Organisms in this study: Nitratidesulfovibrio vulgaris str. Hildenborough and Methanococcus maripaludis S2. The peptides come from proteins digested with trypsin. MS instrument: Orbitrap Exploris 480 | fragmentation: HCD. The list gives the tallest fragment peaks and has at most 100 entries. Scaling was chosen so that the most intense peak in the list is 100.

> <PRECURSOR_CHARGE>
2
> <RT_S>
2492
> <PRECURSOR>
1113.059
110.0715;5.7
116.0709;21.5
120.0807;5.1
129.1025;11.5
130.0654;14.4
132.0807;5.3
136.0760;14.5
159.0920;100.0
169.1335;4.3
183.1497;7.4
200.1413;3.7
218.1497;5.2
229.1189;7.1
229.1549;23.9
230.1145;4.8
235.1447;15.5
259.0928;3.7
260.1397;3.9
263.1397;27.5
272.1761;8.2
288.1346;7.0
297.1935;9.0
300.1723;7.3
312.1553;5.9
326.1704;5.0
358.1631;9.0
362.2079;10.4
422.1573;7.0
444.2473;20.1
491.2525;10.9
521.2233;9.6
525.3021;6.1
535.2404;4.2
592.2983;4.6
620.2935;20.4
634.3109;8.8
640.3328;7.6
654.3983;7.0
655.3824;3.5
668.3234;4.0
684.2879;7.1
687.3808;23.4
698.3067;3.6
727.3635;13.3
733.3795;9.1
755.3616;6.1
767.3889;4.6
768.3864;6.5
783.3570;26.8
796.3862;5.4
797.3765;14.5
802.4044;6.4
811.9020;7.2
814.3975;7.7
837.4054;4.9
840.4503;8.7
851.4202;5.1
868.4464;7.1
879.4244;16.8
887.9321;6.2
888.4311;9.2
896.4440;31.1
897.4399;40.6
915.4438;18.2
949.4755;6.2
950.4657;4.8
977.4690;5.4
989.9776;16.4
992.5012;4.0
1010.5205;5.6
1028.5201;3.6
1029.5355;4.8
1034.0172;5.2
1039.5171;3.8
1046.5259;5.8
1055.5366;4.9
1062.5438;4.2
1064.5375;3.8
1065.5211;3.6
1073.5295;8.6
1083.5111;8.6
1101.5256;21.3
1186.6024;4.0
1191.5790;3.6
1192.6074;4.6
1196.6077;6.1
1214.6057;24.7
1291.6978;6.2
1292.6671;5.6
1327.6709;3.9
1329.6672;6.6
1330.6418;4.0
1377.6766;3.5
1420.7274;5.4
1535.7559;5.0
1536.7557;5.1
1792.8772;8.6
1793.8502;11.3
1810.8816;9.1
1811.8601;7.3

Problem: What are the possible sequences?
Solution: YVVEEYLPAKVEDSSTWLP (0.99)

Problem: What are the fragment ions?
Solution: imm W at 159.0920 | b16-NH3^2 at 897.4399 | b7 at 896.4440 | b2 at 263.1397 | b6 at 783.3570 | y11-H2O at 1214.6057 | y2 at 229.1549 | y1 at 116.0709 | b5 at 620.2935 | b17-H2O^2 at 989.9776 | a2 at 235.1447 | imm Y at 136.0760 | b16-NH3 at 1793.8502 | b4 at 491.2525 | b3 at 362.2079 | internal VEEY at 521.2233 | b16 at 1810.8816 | internal VEE at 358.1631 | internal PAK at 297.1935 | b16-H2O at 1792.8772 | internal WL-CO at 272.1761 | internal PAKVED at 640.3328 | internal WL at 300.1723 | b14^2 at 811.9020 | a7 at 868.4464 | internal VE at 229.1189 | internal EEY at 422.1573 | internal TW at 288.1346 | y12 at 1329.6672 | b13^2 at 768.3864 | b11 at 1291.6978 | a6 at 755.3616 | internal PAKVE at 525.3021 | b9-H2O at 1046.5259 | b12 at 1420.7274 | b13 isotope at 1536.7557 | b13 at 1535.7559 | b18^2 at 1055.5366 | a5 at 592.2983 | internal EEYL at 535.2404 | internal TW-CO at 260.1397 | b9 at 1064.5375 | internal EE at 259.0928 | internal AK at 200.1413

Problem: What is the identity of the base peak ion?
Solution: It is imm W at m/z 159.0920: the immonium ion of tryptophan.